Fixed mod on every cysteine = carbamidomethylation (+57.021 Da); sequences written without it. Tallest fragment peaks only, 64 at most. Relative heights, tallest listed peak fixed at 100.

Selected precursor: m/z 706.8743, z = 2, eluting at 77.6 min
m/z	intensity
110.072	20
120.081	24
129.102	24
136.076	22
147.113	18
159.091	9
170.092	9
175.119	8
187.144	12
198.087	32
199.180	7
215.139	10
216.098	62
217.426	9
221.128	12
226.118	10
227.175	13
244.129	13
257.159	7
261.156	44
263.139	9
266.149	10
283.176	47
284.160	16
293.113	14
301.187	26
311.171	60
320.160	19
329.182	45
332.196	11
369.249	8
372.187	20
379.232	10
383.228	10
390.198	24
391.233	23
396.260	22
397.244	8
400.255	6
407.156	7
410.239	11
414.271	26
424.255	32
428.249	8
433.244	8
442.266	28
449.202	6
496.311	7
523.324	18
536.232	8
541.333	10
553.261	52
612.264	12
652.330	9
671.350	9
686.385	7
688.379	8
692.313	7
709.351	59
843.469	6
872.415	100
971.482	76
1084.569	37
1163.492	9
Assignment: GGTLLVYGVYENK (prob. 99%)
Calculated mass: 1411.7347 Da
Precursor mass error: -0.5 ppm
Share of listed intensity explained: 73%
Cleavages seen: 10 of 12
Neutral mass: 1411.734 Da
Fragment assignments:
| m/z | ion |
|---|---|
| 129.102 | y1-18 |
| 136.076 | Y immonium |
| 147.113 | y1 |
| 187.144 | internal TL-28 |
| 198.087 | b3-18 |
| 199.180 | internal LL-28 |
| 215.139 | internal TL |
| 216.098 | b3 |
| 227.175 | internal LL |
| 244.129 | y2-17 |
| 261.156 | y2 |
| 263.139 | internal VY |
| 293.113 | internal YE |
| 301.187 | a4 |
| 311.171 | b4-18 |
| 320.160 | internal VYG |
| 329.182 | b4 |
| 372.187 | y3-18 |
| 390.198 | y3 |
| 407.156 | internal YEN |
| 414.271 | a5 |
| 424.255 | b5-18 |
| 433.244 | internal LVYG |
| 442.266 | b5 |
| 449.202 | internal GVYE |
| 523.324 | b6-18 |
| 536.232 | y4-17 |
| 541.333 | b6 |
| 553.261 | y4 |
| 652.330 | y5 |
| 686.385 | b7-18 |
| 709.351 | y6 |
| 872.415 | y7 |
| 971.482 | y8 |
| 1084.569 | y9 |

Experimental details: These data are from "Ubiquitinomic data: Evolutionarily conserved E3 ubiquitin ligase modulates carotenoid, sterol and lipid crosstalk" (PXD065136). Material from Phaffia rhodozyma was analysed. Recorded for this sample: strain: CBS 6938; genotype: wild type; material: cells; time: 12 h culture; extract: K-ε-GG ubiquitin remnant peptide enrichment. Digestion protease: trypsin. Peptides were fragmented with HCD and the spectra were recorded on Q Exactive HF-X.